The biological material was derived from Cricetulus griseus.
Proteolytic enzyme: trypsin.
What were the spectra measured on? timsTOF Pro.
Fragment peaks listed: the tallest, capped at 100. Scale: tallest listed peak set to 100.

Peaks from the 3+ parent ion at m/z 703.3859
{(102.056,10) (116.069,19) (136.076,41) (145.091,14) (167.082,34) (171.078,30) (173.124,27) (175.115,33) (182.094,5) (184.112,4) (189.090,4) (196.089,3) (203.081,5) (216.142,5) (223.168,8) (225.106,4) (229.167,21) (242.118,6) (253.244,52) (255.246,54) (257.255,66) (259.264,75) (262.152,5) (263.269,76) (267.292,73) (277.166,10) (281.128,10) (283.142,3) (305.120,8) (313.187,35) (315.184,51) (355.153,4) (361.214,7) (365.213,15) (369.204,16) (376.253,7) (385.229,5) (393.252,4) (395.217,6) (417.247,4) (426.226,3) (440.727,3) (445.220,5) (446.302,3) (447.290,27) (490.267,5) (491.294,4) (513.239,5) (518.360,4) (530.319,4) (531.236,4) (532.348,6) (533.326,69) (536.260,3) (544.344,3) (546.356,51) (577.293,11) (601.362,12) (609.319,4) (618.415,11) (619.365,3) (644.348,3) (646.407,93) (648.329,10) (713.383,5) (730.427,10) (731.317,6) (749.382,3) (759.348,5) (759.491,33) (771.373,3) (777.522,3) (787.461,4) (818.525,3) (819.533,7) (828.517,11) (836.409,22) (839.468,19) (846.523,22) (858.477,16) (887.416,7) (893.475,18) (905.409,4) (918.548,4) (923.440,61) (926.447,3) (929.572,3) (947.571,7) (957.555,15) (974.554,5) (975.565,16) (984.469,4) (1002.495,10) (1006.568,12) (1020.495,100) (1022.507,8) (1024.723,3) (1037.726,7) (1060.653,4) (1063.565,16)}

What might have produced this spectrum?
(tmtpro)-DLLLSEIPSSTASLDSR
Confidence in the match: high
Close rivals: nothing close

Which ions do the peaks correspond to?
imm. E (102.056) | y3²⁺ (189.090) | y2 (262.152) | int(PSSTAS) (531.236) | b2 (533.326) | y5 (577.293) | a3 (618.415) | b3 (646.407) | y6 (648.329) | y7 (749.382) | b4 (759.491) | a5 (818.525) | b5-H2O (828.517) | y8 (836.409) | b5 (846.523) | y9 (923.440) | a6 (947.571) | b6-H2O (957.555) | b6 (975.565) | y10 (1020.495)
Likely interfering peptide: (tmtpro)-AAVPSGASTGIYEALELR (3+), giving y3 (417.247) | b2 (447.290) | b3 (546.356) | y5 (601.362) | b6 (787.461) | y7 (893.475)